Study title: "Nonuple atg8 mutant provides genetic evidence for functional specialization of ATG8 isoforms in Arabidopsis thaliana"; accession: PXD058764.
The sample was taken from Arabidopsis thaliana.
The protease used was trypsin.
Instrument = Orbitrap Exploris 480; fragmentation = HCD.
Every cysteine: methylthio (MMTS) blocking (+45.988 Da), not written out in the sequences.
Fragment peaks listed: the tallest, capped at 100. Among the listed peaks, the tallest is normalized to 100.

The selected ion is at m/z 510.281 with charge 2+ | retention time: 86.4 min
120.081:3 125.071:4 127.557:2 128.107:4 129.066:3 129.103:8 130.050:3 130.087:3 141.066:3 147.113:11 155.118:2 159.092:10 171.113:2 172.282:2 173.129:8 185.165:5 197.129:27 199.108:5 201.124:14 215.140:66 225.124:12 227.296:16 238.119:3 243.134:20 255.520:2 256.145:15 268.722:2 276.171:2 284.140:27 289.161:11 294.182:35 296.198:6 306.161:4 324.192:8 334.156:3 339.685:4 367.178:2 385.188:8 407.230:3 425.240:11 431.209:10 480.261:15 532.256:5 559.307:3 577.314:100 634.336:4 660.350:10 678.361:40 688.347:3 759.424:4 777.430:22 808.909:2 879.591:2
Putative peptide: ELVTPWFK - very strong, 99%
Modifications: none | Monoisotopic mass: 1018.5488 Da | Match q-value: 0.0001 | Neutral mass: 1018.547 Da
Identified fragments:
m/z 577.314: y4+
m/z 215.140: a2+
m/z 678.361: y5+
m/z 294.182: y2+
m/z 284.140: internal-PW
m/z 777.430: y6+
m/z 243.134: b2+
m/z 480.261: y3+
m/z 256.145: internal-PW-CO
m/z 201.124: internal-VT
m/z 225.124: b2-H2O+
m/z 289.161: y4++
m/z 425.240: b4-H2O+
m/z 147.113: y1+
m/z 431.209: internal-PWF
m/z 159.092: Imm-W
m/z 660.350: y5-H2O+
m/z 129.103: y1-H2O+
m/z 324.192: b3-H2O+
m/z 173.129: internal-VT-CO
m/z 385.188: internal-TPW
m/z 199.108: internal-TP
m/z 532.256: internal-TPWF
m/z 339.685: y5++
m/z 759.424: y6-H2O+
m/z 306.161: internal-WF-CO
m/z 120.081: Imm-F
m/z 130.087: y1-NH3+
m/z 559.307: y4-H2O+
m/z 334.156: internal-WF
m/z 171.113: internal-TP-CO
m/z 276.171: y2-H2O+
m/z 367.178: internal-TPW-H2O